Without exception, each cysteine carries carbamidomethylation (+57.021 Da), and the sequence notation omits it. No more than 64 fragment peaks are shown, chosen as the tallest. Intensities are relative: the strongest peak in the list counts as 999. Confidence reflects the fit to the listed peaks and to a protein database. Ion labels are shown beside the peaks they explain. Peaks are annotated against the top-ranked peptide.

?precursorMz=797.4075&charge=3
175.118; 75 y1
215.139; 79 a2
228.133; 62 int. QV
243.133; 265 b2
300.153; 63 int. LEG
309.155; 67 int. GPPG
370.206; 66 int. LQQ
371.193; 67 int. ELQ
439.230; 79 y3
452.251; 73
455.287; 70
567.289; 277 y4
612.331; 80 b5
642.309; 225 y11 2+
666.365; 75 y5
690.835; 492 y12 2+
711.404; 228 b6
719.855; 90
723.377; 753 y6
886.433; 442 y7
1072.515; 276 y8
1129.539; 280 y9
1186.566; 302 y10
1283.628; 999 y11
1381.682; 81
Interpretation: LELQQVLEGPPGGWYGVQYTR
Probability: 0.99
Molecular formula: C110H164N28O32
Cleavages seen: 14 of 20
Protein match: SnoaL-like domain-containing protein (CHLRE_11g478100v5, A8J728)
Residues: 78-98
Organism: Chlamydomonas reinhardtii
Precursor neutral mass: 2389.201 Da
Residues the ladder does not order: L1-E2, L3-Q5, L7-G9, Y19-T20

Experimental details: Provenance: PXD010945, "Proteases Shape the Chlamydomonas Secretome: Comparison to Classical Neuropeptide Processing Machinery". The sample originates from Chlamydomonas reinhardtii. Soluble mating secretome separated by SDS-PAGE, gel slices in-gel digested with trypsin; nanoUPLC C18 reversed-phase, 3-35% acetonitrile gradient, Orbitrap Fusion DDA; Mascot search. Conditions of this sample: material: soluble secretome of mating gametes; extract: SDS-PAGE gel slice, tryptic digest. Enzyme used for proteolysis: trypsin. Data were collected on Orbitrap Fusion.